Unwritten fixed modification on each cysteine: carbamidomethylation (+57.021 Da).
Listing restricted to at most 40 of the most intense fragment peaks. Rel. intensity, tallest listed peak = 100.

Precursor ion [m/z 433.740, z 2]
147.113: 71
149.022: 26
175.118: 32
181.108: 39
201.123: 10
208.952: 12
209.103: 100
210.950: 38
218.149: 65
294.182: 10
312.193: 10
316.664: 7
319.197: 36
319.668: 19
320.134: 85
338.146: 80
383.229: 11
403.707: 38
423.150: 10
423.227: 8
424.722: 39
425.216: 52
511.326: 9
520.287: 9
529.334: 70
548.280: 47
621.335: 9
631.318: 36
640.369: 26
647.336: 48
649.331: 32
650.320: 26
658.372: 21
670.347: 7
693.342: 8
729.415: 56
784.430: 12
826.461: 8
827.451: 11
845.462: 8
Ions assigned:
147.113 → y1
181.108 → a2
201.123 → y2-NH3
209.103 → b2
218.149 → y2
294.182 → PLT-H2O internal
312.193 → PLT internal
319.197 → y3
320.134 → b3-H2O
338.146 → b3
383.229 → PLTA internal
511.326 → y5-H2O
520.287 → a5
529.334 → y5
548.280 → b5
621.335 → a6
631.318 → b6-H2O
640.369 → y6-H2O
649.331 → b6
658.372 → y6
729.415 → y7
Assignment: HAEPLTAK
P(correct): 0.99
Runners-up: nothing close
Modified residues: none
Formula: C38H63N11O12
Monoisotopic mass: 865.4658 Da
Explained intensity: 67%
Source protein: Dihydrofolate reductase (B9G79_03225, A0A1Z3N590)
Protein positions: 93-100
Residues the ladder does not order: P4-L5

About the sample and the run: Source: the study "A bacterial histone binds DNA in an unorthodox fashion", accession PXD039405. Recorded for this sample: organism: Bdellovibrio bacteriovorus; material: cells; extract: whole cell extract; method: Q Exactive, HCD, 120 min gradient. For digestion, trypsin was used. Fragmentation: HCD.